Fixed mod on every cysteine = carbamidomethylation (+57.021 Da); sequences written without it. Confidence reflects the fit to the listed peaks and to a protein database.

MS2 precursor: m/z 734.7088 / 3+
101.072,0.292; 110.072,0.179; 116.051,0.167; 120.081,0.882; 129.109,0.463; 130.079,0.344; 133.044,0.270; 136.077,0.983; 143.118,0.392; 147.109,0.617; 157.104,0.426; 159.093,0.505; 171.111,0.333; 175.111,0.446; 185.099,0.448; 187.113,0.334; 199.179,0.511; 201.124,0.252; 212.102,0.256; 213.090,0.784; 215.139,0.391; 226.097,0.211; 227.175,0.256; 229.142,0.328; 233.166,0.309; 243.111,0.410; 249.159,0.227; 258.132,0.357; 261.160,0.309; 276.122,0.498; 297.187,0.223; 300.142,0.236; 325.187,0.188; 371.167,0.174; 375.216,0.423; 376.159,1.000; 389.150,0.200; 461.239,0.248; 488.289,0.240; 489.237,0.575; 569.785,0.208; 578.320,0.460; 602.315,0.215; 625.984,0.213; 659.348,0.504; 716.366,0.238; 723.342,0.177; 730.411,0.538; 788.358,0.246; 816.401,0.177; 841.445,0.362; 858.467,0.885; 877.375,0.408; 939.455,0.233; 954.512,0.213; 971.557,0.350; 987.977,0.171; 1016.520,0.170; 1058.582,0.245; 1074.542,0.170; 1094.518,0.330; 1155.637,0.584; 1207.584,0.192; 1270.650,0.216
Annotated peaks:
immonium Q 101.072
immonium C(cam) 133.044
immonium Y 136.077
a2 143.118
b2 171.111
internal QNQ 371.167
y3 375.216
internal LCD 389.150
internal PDYI 489.237
y10^2 578.320
internal PDYIL 602.315
b6 659.348
y6 730.411
y7-17 841.445
y7 858.467
y8-17 954.512
y8 971.557
y17^2 1016.520
y9 1058.582
y10 1155.637
y11 1270.650
Interpretation: VAPDYILCDPSIQNQIVEK (prob. 0.99)
Mods: only the fixed ones; Chemical formula: C97H156N24O32S; Matched intensity: 36%; From protein: Aldehyde dehydrogenase, dimeric NADP-preferring (ALDH3A1, P30838); Location: 245-263; Residues whose order the peaks leave open: V1-A2, P3-I6, L7-C8, N14-I16, V17-K19

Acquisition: Sample origin: Homo sapiens. Sample conditions: material: saliva. Proteins were digested with trypsin. The instrument was Q Exactive.